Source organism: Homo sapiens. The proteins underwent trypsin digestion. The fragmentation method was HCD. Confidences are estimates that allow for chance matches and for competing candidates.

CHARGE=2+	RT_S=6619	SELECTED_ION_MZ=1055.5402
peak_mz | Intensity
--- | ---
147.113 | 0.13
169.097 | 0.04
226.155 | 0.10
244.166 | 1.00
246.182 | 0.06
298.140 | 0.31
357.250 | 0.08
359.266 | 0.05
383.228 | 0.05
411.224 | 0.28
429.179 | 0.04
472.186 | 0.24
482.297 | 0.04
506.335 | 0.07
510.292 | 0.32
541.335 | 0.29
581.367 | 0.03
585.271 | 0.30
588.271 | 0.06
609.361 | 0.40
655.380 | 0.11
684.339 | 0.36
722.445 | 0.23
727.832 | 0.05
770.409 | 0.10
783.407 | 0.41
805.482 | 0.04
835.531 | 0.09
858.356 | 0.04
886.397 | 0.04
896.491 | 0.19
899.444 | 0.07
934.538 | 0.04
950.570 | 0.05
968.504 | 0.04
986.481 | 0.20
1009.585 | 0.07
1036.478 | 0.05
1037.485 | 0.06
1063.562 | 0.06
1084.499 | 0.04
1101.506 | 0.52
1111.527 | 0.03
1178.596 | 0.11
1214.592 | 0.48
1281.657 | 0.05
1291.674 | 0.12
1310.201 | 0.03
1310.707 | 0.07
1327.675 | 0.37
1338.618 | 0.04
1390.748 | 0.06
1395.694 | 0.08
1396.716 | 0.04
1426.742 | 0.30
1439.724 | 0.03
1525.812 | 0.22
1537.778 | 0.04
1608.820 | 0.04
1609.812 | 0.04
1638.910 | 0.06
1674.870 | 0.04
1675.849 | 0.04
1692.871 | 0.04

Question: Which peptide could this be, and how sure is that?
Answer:
- [Carbamyl]-MPAEIVVLLDSEDNPSLPK - firm

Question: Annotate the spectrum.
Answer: 244.17 y2 | 1101.51 y10 | 1214.59 y11 | 783.41 b7 | 609.36 PAEIVV internal | 1327.68 y12 | 684.34 b6 | 510.29 PAEIV internal | 298.14 PAE internal | 1426.74 y13 | 585.27 b5 | 541.34 y5 | 411.22 PAEI internal | 472.19 b4 | 1525.81 y14 | 986.48 y9 | 896.49 b8 | 147.11 y1 | 655.38 y6 | 226.16 y2-H2O | 770.41 y7 | 357.25 y3 | 899.44 y8 | 1009.59 b9 | 1638.91 y15 | 169.10 PA internal